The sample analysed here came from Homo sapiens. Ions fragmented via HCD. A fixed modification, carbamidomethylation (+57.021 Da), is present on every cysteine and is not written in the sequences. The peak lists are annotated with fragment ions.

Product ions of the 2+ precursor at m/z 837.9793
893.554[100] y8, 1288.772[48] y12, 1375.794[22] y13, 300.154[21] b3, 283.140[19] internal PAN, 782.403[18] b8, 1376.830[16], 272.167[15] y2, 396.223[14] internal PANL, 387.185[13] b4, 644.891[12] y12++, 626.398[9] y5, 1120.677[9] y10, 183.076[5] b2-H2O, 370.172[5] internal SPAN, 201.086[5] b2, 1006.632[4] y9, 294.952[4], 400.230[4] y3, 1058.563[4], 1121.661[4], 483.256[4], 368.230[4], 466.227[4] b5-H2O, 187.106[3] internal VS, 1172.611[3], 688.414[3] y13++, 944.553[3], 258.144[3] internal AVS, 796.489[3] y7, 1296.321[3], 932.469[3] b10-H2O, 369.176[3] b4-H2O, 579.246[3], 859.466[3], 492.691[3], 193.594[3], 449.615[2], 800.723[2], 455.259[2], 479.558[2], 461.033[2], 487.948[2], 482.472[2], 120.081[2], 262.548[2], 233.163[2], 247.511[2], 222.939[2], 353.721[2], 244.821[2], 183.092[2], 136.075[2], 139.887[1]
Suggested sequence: (+42.01)-SAVSPANLPAVLLQPR
Probability correct: 99%
Other possibilities: none in contention
Mods: acetylation on the N-terminus; Precursor mass error: -1.4 ppm; Share of listed intensity explained: 79%; Bond coverage: 10 of 15; Precursor neutral mass: 1673.944 Da; Order taken from the database: S1-A2, P5-A6, A10-V11, P15-R16